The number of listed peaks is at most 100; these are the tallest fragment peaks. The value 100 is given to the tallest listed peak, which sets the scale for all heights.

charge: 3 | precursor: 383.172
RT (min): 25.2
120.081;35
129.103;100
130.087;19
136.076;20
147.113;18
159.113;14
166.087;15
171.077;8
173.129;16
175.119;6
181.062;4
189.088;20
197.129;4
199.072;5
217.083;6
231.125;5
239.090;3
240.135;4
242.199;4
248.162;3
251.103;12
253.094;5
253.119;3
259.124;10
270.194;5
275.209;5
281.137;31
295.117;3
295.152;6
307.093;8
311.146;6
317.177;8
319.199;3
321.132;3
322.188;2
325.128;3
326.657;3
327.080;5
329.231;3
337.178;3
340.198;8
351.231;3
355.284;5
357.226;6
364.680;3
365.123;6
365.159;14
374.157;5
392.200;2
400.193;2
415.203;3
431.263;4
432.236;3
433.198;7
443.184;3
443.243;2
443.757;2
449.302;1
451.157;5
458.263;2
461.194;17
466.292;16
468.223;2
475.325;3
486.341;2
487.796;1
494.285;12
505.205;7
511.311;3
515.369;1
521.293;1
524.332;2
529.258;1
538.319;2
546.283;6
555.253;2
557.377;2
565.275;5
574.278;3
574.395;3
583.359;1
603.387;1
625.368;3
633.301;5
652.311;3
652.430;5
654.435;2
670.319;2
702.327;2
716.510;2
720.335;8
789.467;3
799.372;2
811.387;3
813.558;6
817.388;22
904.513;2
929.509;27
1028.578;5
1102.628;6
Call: SENPSKHDSF (99%)
Calculated monoisotopic mass: 1146.4942 Da; Explained intensity: 19%; Bonds covered: 7 of 9; Protein's organism: Homo sapiens; Measured neutral mass: 1146.494 Da
Peaks accounted for:
* 120.081 = F immonium
* 166.087 = y1
* 189.088 = a2
* 199.072 = b2-H2O
* 217.083 = b2
* 253.119 = y2
* 311.146 = y8+++
* 400.193 = y7-H2O++
* 505.205 = y4
* 633.301 = y5
* 702.327 = y6-H2O
* 720.335 = y6
* 799.372 = y7-H2O
* 817.388 = y7

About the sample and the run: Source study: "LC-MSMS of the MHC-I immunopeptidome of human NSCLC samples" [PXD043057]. The sample material stems from Homo sapiens. The peptides were analyzed without enzymatic digestion. Instrument | orbitrap.